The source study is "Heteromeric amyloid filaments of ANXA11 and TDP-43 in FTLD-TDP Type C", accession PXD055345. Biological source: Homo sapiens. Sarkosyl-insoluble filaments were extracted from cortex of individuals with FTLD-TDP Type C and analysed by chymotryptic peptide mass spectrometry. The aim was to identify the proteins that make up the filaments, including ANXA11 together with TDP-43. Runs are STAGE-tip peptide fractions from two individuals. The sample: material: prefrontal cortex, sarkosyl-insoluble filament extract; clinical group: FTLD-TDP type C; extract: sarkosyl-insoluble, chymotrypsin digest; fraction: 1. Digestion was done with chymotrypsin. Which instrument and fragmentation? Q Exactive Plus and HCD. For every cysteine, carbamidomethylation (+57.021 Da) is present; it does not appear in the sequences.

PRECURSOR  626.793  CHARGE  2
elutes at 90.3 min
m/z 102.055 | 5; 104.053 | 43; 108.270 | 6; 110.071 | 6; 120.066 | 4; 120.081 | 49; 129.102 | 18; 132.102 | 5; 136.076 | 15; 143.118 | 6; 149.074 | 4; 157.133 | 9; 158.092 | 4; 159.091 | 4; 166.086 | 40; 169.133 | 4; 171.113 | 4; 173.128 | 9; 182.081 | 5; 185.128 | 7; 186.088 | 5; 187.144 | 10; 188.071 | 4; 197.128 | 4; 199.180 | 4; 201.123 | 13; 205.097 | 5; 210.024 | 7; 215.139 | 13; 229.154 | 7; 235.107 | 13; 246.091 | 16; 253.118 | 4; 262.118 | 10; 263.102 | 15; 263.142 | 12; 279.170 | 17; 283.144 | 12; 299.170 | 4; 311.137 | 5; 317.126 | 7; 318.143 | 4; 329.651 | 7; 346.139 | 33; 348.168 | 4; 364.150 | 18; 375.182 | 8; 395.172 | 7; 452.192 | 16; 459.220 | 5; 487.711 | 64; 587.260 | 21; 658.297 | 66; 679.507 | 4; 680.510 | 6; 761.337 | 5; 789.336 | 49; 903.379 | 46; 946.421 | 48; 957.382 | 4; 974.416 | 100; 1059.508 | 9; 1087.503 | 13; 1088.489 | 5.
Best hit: RMSPDAMNALF
How sure: almost certain, 99%
Modifications: none
Formula: C53H85N15O16S2
Calculated monoisotopic mass: 1251.5740 Da
Intensity explained: 68%
Bond coverage: 7 of 10
Protein match: Heat shock 70 kDa protein 12A (HSPA12A, O43301)
Measured neutral mass: 1251.571 Da
Order not fixed by the main ion series: R1-S3, P4-D5
Annotation: 104.053 is imm M, 120.081 is imm F, 157.133 is int AL-CO, 158.092 is int NA-CO, 166.086 is y1, 185.128 is int AL, 186.088 is int NA, 246.091 is int MN, 279.170 is y2, 299.170 is int NAL, 317.126 is int AMN, 329.651 is b6^2, 375.182 is b3, 395.172 is b7^2, 452.192 is b8^2, 487.711 is b9^2, 587.260 is b5, 658.297 is b6, 761.337 is a7, 789.336 is b7, 903.379 is b8, 946.421 is a9, 957.382 is b9-NH3, 974.416 is b9, 1059.508 is a10, 1087.503 is b10